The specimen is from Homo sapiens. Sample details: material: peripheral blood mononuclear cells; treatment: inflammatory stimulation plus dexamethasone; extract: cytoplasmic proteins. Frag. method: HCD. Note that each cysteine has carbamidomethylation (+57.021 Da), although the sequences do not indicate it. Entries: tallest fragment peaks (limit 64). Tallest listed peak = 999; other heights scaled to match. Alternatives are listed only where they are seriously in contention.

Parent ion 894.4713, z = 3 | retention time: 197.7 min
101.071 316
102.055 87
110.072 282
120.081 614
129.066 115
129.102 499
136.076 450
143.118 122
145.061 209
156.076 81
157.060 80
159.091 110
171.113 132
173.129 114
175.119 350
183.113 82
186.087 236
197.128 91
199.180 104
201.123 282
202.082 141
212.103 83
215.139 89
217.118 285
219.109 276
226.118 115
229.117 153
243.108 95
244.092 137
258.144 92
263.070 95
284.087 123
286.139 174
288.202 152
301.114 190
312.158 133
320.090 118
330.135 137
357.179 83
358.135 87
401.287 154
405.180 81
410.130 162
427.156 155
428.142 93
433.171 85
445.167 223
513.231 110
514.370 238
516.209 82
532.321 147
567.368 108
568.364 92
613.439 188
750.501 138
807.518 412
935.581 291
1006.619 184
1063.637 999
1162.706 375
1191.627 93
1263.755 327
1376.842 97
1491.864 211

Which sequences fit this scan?
SGGQDLTM[Oxidation]DGLVDLTVGAQGHVLLLR, high, 99%

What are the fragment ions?
175.119 y1+; 288.202 y2+; 401.287 y3+; 514.370 y4+; 613.439 y5+; 750.501 y6+; 807.518 y7+; 935.581 y8+; 1006.619 y9+; 1063.637 y10+; 532.321 y10++; 1162.706 y11+; 1263.755 y12+; 1376.842 y13+; 1491.864 y14+; 145.061 b2+; 202.082 b3+; 445.167 b5+; 427.156 b5-H2O+; 428.142 b5-NH3+; 129.066 internal GA; 143.118 internal GL-CO; 171.113 internal GL; 173.129 internal TV-CO; 183.113 internal TV-H2O; 186.087 internal GQ; 197.128 internal LT-H2O; 201.123 internal TV; 215.139 internal LT; 229.117 internal DL; 243.108 internal GGQ; 244.092 internal QD; 258.144 internal TVG; 263.070 internal M[Oxidation]D; 286.139 internal DGL; 301.114 internal GQD; 320.090 internal M[Oxidation]DG; 357.179 internal QDL; 358.135 internal GGQD; 101.071 imm(Q); 110.072 imm(H)

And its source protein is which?
Integrin alpha-M (ITGAM, P11215), residues 588 to 613.

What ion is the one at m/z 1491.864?
Peak m/z 1491.864 -> y14+: the last 14 residues (DLTVGAQGHVLLLR), charge 1+.

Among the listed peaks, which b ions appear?
b2, b3 and b5.